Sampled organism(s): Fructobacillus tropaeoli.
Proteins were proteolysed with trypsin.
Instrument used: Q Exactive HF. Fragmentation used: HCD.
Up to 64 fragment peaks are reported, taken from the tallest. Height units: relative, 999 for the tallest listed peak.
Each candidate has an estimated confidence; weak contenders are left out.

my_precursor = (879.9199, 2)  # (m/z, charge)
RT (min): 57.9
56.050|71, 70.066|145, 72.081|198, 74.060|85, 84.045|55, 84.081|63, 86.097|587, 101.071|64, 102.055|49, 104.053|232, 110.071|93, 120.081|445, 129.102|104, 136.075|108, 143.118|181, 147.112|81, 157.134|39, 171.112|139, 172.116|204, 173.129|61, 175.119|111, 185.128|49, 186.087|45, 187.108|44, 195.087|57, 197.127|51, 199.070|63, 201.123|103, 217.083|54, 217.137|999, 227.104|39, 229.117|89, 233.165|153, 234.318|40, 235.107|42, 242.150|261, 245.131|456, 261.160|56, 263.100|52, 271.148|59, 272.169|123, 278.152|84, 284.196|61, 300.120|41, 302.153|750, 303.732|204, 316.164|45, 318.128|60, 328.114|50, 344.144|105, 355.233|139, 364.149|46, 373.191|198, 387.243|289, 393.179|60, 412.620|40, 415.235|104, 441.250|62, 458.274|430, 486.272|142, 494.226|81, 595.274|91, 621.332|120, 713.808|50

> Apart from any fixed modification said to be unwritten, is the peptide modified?
No.

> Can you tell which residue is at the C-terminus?
Lysine (K).

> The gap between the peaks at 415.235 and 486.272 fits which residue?
The peaks are 71.037 apart, matching alanine (A) with residue mass 71.037.

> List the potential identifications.
MIGIALSAEDYTTDMK (confidence 99%)

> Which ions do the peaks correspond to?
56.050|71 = none, 70.066|145 = none, 72.081|198 = none, 74.060|85 = Imm-T, 84.045|55 = Imm-E-H2O, 84.081|63 = Imm-K-NH3, 86.097|587 = Imm-L/I, 101.071|64 = none, 102.055|49 = Imm-E, 104.053|232 = Imm-M, 110.071|93 = none, 120.081|445 = none, 129.102|104 = y1-H2O, 136.075|108 = Imm-Y, 143.118|181 = int. IG-CO, 147.112|81 = y1, 157.134|39 = int. IA-CO, 171.112|139 = int. IG, 172.116|204 = none, 173.129|61 = int. LS-CO, 175.119|111 = none, 185.128|49 = int. IA, 186.087|45 = none, 187.108|44 = none, 195.087|57 = none, 197.127|51 = none, 199.070|63 = int. TD-H2O, 201.123|103 = int. LS, 217.083|54 = int. TD, 217.137|999 = a2, 227.104|39 = none, 229.117|89 = none, 233.165|153 = none, 234.318|40 = none, 235.107|42 = none, 242.150|261 = int. GIA, 245.131|456 = b2, 261.160|56 = none, 263.100|52 = none, 271.148|59 = none, 272.169|123 = none, 278.152|84 = y2, 284.196|61 = int. IGI, 300.120|41 = int. TTD-H2O, 302.153|750 = b3, 303.732|204 = none, 316.164|45 = none, 318.128|60 = int. TTD, 328.114|50 = none, 344.144|105 = none, 355.233|139 = int. IGIA, 364.149|46 = none, 373.191|198 = none, 387.243|289 = a4, 393.179|60 = y3, 412.620|40 = none, 415.235|104 = b4, 441.250|62 = none, 458.274|430 = none, 486.272|142 = b5, 494.226|81 = y4, 595.274|91 = y5, 621.332|120 = none, 713.808|50 = none

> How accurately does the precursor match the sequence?
The theoretical m/z is 879.9181, which gives an error of +2.1 ppm.

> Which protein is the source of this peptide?
Citrate lyase subunit beta (R53137_KAKDMLNK_00190, A0ABN9YPG2), residues 151 to 166 (not unique: other genes encoding it, 1).

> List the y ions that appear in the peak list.
y1, y2, y3, y4 and y5.

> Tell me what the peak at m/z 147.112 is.
m/z 147.112 = y1; the last residue (K), charge 1+.